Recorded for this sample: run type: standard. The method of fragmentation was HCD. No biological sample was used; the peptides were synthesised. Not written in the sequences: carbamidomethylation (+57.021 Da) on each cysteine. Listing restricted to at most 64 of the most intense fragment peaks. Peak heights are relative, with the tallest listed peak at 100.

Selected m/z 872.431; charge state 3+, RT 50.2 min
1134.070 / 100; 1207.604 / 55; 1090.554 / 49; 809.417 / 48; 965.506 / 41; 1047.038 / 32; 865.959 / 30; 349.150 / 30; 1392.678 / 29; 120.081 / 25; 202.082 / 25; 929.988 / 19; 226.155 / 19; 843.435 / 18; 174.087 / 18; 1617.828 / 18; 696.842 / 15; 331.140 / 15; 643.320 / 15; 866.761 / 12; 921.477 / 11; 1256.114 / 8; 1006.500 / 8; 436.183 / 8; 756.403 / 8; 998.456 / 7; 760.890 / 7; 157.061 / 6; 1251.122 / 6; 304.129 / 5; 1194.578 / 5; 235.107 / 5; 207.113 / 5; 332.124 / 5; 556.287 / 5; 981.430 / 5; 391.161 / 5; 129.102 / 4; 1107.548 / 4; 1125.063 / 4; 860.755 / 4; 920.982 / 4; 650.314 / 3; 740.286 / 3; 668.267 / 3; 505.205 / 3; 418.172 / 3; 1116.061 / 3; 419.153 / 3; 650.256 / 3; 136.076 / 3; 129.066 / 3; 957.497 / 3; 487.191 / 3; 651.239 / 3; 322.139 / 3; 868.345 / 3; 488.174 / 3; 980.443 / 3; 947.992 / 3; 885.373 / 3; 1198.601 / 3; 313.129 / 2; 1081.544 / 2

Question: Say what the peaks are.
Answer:
120.081: imm(F)
136.076: imm(Y)
174.087: a2+
202.082: b2+
207.113: int. SF-CO
226.155: int. PK
235.107: int. SF
304.129: int. SFS-H2O
322.139: int. SFS
331.140: b3-H2O+
332.124: b3-NH3+
349.150: b3+
418.172: b4-H2O+
419.153: b4-NH3+
436.183: b4+
505.205: b5-H2O+
556.287: y4+
643.320: y5+
668.267: b6-H2O+
696.842: y12++
740.286: b7-NH3+
756.403: y6+
760.890: y13++
809.417: y14++
843.435: y7+
865.959: y15++
866.761: prec-NH3+++
868.345: b8-NH3+
885.373: b8+
920.982: y16-H2O++
921.477: y16-NH3++
929.988: y16++
965.506: y17++
980.443: b9-H2O+
981.430: b9-NH3+
998.456: b9+
1006.500: y8+
1047.038: y18++
1081.544: y19-H2O++
1090.554: y19++
1107.548: y9+
1125.063: y20-H2O++
1134.070: y20++
1194.578: y10+
1198.601: y21-H2O++
1207.604: y21++
1251.122: y22++
1392.678: y12+
1617.828: y14+

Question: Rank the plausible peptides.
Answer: NSFSSYAQLPKPTSTYSLSSFFR, 0.99

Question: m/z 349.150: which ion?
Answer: m/z 349.150 corresponds to b3+, i.e. the first 3 residues (NSF), charge 1+.

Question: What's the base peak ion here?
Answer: m/z 1134.070 is identified as y20++, representing the last 20 residues (SSYAQLPKPTSTYSLSSFFR), charge 2+.

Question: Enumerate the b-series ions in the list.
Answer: b2, b3, b4, b8 and b9.